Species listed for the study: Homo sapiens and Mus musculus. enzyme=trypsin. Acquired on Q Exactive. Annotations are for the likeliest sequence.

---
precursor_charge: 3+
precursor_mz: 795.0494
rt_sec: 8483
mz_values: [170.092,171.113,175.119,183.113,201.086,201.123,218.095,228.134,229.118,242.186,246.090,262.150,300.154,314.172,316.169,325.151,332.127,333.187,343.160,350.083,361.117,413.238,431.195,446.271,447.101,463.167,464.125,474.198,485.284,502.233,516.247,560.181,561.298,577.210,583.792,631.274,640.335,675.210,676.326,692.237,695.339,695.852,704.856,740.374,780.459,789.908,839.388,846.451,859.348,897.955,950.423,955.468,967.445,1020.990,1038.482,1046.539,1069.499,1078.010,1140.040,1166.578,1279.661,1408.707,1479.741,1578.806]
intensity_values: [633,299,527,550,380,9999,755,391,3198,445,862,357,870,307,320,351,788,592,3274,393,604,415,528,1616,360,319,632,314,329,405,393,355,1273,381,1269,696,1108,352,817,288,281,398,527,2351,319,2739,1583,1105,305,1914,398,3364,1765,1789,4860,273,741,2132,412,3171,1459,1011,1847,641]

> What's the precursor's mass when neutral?
Take the m/z, subtract 1.00728, multiply what remains by 3, and you get 2382.126 Da.

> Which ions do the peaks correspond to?
y1 at 175.119, y2 at 262.150, y3 at 333.187, y4 at 446.271, y5 at 561.298, y6 at 676.326, y7 at 839.388, y8 at 967.445, y9 at 1038.482, y10 at 1166.578, y10(2+) at 583.792, y11 at 1279.661, y11(2+) at 640.335, y12 at 1408.707, y12(2+) at 704.856, y13 at 1479.741, y13(2+) at 740.374, y14 at 1578.806, y14(2+) at 789.908, y15(2+) at 846.451, y16(2+) at 897.955, y17(2+) at 955.468, y18(2+) at 1020.990, y19(2+) at 1078.010, b2 at 229.118, b3 at 343.160, b4 at 474.198, b6 at 692.237, y8-NH3 at 950.423, y12-H2O(2+) at 695.852, y19-NH3(2+) at 1069.499, b3-H2O at 325.151, b6-NH3 at 675.210, a2 at 201.123, internal VA at 171.113, internal AE at 201.086, internal NM-CO at 218.095, internal LN at 228.134, internal IK at 242.186, internal NM at 246.090, internal VAE at 300.154, internal AEI at 314.172, internal CIV at 316.169, internal DCI at 332.127, internal MDC at 350.083, internal NMD at 361.117, internal IVAE at 413.238, internal DCIV at 431.195, internal MDCI at 463.167, internal NMDC at 464.125

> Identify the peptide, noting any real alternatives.
DLNMDCIVAEIKAQYDDIASR
Probability correct: 99%
Also possible: none

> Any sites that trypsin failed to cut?
The missed-cleavage count is 1, with no cut after K12.

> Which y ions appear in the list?
y1, y2, y3, y4, y5, y6, y7, y8, y9, y10, y11, y12, y13, y14, y15, y16, y17, y18 and y19.